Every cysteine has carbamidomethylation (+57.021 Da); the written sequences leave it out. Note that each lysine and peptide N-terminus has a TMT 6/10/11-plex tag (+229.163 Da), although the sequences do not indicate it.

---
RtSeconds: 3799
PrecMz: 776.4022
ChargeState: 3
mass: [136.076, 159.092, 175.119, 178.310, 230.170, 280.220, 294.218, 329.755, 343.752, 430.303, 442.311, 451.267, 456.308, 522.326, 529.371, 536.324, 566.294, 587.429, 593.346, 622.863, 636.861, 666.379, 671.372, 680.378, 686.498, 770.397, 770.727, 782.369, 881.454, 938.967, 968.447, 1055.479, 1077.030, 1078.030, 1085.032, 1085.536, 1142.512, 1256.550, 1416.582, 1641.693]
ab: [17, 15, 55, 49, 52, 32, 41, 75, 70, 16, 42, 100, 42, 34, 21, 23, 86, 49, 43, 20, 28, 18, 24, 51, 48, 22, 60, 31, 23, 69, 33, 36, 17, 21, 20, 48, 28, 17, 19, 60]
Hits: {"KVPQCNSSWTDDYIR": 0.99}
Mods: only the fixed ones | Precursor mass error: +2.8 ppm | Explained intensity: 73% | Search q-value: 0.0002 | Measured neutral mass: 2326.185 Da | Residues the ladder does not order: P3-Q4, T10-D11, Y13-I14
Fragment assignments: Y immonium (136.076); W immonium (159.092); y1 (175.119); cleaved tag (230.170); b1^2 (294.218); b2^2 (343.752); y3 (451.267); b4^2 (456.308); b5^2 (536.324); y4 (566.294); b1 (587.429); b6^2 (593.346); b7^2 (636.861); b8-H2O^2 (671.372); b8^2 (680.378); b2 (686.498); parent-H2O^3 (770.397); parent-NH3^3 (770.727); y6 (782.369); b11^2 (881.454); b12^2 (938.967); y7 (968.447); y8 (1055.479); y9 (1142.512); y10 (1256.550); y11 (1416.582); y13 (1641.693)

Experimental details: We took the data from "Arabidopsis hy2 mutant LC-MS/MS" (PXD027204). The sample under study is from Arabidopsis thaliana. The digest was prepared with trypsin. The mass spectrometer used was Orbitrap Fusion Lumos, with HCD as the fragmentation method.